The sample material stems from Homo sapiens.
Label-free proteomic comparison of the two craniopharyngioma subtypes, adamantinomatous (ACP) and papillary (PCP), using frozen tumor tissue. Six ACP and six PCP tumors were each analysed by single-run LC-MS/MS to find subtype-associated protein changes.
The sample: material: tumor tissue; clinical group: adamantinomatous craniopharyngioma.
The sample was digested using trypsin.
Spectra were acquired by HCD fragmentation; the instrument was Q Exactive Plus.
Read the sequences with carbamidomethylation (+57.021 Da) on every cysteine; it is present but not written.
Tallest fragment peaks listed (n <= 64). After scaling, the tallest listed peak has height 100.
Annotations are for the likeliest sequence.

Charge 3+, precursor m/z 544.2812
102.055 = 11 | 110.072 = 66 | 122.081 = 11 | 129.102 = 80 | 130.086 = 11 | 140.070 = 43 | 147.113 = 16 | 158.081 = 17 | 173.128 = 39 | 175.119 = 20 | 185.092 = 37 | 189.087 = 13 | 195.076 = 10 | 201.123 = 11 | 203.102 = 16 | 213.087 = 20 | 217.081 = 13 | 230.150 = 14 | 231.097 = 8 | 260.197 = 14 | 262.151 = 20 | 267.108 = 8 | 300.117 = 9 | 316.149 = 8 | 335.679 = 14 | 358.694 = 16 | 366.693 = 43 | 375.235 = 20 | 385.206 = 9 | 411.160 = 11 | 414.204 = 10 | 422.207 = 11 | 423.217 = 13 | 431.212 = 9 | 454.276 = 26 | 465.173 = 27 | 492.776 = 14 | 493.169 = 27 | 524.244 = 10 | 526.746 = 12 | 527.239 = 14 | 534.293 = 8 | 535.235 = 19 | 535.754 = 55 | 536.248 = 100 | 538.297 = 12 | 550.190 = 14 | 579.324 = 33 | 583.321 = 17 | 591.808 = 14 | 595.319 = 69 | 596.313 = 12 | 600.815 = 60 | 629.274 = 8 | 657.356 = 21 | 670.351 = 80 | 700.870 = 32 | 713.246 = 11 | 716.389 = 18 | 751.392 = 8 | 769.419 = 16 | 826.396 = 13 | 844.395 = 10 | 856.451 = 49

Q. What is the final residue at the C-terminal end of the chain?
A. Lysine, symbol K.

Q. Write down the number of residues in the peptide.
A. Length: 15 residues.

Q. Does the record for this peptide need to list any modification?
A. No modifications to list.

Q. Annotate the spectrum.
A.
| m/z | ion |
|---|---|
| 102.055 | a1 |
| 110.072 | immonium H |
| 129.102 | y1-H2O |
| 130.086 | y1-NH3 |
| 147.113 | y1 |
| 203.102 | a2 |
| 213.087 | b2-H2O |
| 231.097 | b2 |
| 260.197 | y2 |
| 300.117 | b3-H2O |
| 316.149 | int. SLD |
| 335.679 | y6^2 |
| 411.160 | int. SEGH |
| 431.212 | b4 |
| 454.276 | y4 |
| 492.776 | y9^2 |
| 534.293 | y10-H2O^2 |
| 583.321 | y5 |
| 591.808 | y11-H2O^2 |
| 600.815 | y11^2 |
| 629.274 | b6-H2O |
| 657.356 | y12^2 |
| 670.351 | y6 |
| 700.870 | y13^2 |
| 751.392 | y14^2 |
| 769.419 | y7 |
| 844.395 | b8-H2O |
| 856.451 | y8 |

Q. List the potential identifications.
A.
#1 ETSLDTKSVSEGHLK (confidence 0.99)

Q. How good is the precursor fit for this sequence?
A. The m/z calculates to 544.2809, so the error is +0.5 ppm.